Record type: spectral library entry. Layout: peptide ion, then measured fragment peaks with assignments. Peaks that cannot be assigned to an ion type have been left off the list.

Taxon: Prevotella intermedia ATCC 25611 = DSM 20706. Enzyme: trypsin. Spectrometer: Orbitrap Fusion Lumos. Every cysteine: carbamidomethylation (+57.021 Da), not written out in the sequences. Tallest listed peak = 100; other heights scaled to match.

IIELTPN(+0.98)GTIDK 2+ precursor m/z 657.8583
	129.102 ... 48% y1-18
	147.112 ... 26% y1
	199.180 ... 76% a2
	227.175 ... 47% b2
	356.218 ... 27% b3
	533.293 ... 26% y5
	599.266 ... 13% internal PN(+0.98)GTID
	648.319 ... 23% y6
	727.362 ... 15% y7-18
	745.372 ... 100% y7
	846.419 ... 27% y8
	959.506 ... 18% y9
	1070.540 ... 11% y10-18
	1088.548 ... 38% y10
P(correct): 98%